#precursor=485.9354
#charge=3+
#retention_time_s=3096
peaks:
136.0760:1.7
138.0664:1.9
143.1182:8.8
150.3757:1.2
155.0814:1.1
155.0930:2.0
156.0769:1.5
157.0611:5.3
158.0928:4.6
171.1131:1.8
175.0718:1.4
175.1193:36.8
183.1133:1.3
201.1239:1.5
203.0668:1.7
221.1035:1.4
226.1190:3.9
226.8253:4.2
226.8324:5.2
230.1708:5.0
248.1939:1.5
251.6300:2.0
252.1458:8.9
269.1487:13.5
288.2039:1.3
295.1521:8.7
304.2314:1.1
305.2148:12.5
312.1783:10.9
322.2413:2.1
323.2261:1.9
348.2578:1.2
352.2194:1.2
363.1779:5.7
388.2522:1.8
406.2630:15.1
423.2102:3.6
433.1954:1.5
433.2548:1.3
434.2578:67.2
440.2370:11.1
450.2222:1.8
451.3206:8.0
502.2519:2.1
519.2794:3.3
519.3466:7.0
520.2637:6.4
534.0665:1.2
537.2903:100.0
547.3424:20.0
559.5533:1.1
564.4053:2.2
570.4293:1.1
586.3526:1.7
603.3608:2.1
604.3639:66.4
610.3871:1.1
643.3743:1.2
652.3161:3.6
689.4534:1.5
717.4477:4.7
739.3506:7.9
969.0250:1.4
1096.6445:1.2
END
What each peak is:
175.12  y(1) +R
312.18  y(2) +H
440.24  y(3) +Q
537.29  y(4) +P
269.15  y(4)^2
652.32  y(5) +D
739.35  y(6) +S
434.26  b(1) +[+304.2071]-E
547.34  b(2) +I
604.36  b(3) +G
717.45  b(4) +I
158.09  y(1)-NH3
295.15  y(2)-NH3
423.21  y(3)-NH3
519.28  y(4)-H2O
520.26  y(4)-NH3
586.35  b(3)-H2O
406.26  a(1)
519.35  a(2)
689.45  a(4)
143.12  int(IG-CO)
171.11  int(IG)
175.07  int(SD-CO)
183.11  int(IS-H2O)
201.12  int(IS)
203.07  int(SD)
226.12  int(PQ)
363.18  int(PQH)
305.21  whole tag
Ranked matches: {"[+304.2071]-EIGISDPQHR": "99%"}
Elemental formula: C56[13C]7H103N17[15N]2O20 | Matched intensity: 84% | Protein: Ankyrin repeat and sterile alpha motif domain containing 1A (Anks1a, A0A8I6AJG9) | Taxon: Rattus norvegicus

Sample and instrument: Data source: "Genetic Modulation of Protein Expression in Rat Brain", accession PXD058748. The sample was taken from Rattus norvegicus. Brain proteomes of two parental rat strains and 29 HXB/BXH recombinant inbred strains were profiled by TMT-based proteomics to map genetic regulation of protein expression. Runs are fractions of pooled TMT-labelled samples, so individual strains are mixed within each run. Enzymatic digestion was performed using trypsin. The instrument was Orbitrap Fusion, and the fragmentation method was HCD.